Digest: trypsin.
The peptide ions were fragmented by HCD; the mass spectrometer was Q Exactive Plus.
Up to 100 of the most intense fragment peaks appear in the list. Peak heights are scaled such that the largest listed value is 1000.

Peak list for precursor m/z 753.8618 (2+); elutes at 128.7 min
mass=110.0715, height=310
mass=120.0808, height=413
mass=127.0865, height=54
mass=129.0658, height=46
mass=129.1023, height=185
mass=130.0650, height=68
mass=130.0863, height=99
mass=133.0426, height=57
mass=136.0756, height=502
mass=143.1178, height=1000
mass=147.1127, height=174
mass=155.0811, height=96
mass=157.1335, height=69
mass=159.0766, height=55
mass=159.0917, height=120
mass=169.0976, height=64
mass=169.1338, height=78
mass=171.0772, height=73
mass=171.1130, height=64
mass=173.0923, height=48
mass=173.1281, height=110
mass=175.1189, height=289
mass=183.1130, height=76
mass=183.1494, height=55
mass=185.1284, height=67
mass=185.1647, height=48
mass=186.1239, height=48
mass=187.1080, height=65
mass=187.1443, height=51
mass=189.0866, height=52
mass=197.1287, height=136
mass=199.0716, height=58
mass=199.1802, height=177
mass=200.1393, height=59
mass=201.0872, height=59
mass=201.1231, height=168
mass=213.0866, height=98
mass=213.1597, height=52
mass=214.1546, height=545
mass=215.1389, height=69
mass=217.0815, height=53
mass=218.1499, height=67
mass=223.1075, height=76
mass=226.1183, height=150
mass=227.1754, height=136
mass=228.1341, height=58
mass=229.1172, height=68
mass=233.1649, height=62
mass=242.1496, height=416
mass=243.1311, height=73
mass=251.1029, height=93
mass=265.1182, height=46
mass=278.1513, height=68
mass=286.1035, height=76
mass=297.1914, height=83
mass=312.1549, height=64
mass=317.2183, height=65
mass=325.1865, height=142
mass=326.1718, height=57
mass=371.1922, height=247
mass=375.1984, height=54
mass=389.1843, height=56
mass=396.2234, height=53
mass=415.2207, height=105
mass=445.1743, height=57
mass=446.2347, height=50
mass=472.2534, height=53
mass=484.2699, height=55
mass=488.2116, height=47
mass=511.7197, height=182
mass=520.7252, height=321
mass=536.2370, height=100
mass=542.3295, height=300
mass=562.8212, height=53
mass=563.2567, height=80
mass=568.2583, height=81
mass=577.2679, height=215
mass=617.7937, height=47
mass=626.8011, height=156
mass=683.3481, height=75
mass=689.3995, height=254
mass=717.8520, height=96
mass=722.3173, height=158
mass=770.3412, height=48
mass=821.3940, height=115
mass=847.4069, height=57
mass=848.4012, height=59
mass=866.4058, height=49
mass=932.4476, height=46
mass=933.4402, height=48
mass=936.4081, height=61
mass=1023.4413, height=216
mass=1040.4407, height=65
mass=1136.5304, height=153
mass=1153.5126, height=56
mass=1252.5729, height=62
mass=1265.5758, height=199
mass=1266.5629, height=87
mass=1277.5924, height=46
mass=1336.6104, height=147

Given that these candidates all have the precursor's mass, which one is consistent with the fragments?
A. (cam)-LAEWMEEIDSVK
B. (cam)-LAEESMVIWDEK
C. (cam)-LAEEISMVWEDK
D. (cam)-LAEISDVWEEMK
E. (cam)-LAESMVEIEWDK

D

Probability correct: 85%
Peak annotations:
143.1178  a1
214.1546  a2
242.1496  b2
371.1922  b3
1023.4413  y8
1265.5758  y10
129.1023  y1-H2O
147.1127  y1
722.3173  y5
1136.5304  y9
1336.6104  y11
159.0917  imm(W)
821.3940  y6
415.2207  ISDV internal
536.2370  y4
130.0863  y1-NH3
278.1513  y2
171.1130  b1
936.4081  y7
445.1743  WEE internal
389.1843  y3-H2O
484.2699  b4
488.2116  SDVW internal